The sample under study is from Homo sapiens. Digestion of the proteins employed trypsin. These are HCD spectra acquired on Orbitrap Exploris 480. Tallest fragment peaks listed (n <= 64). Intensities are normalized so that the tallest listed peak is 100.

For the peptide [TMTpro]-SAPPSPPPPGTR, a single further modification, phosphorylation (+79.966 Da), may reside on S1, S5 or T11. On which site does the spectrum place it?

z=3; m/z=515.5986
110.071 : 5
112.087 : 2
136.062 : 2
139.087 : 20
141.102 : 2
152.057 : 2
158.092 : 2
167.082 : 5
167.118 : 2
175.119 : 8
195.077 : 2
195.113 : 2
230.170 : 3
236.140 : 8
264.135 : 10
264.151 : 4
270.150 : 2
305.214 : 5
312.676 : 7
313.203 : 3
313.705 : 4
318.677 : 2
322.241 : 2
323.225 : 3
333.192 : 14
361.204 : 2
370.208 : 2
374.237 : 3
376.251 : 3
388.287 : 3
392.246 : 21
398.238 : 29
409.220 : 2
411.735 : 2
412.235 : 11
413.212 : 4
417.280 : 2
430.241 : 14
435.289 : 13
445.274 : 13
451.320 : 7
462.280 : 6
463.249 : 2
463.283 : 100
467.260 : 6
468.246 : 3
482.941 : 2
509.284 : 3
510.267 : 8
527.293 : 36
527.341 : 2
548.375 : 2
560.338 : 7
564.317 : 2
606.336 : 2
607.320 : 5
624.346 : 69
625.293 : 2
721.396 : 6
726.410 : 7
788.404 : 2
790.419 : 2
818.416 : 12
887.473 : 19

The location is S5: [TMTpro]-SAPPS[Phospho]PPPPGTR. For b1 at 392.246, b2 at 463.283 and b3 at 560.338, S5 gives a match and placement on S1 gives none. S5 accounts for y4 at 430.241, y5 at 527.293 and y6 at 624.346, which T11 cannot do.

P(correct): 0.99
Identified fragments: y1 (175.119) | y3 (333.192) | y4 (430.241) | y5 (527.293) | y5++ (264.151) | y6 (624.346) | y6++ (312.676) | y7 (721.396) | y7++ (361.204) | b1 (392.246) | b2 (463.283) | b3 (560.338) | y1-NH3 (158.092) | y4-H2O (412.235) | y4-NH3 (413.212) | y5-H2O (509.284) | y5-NH3 (510.267) | y6-H2O (606.336) | y6-NH3 (607.320) | y8-H3PO4 (790.419) | y9-H3PO4 (887.473) | b2-H2O (445.274) | b5-H3PO4 (726.410) | a2 (435.289) | p-H3PO4+++ (482.941) | PP-CO internal (167.118) | PP internal (195.113) | imm. R-NH3 (112.087) | tag ion (305.214)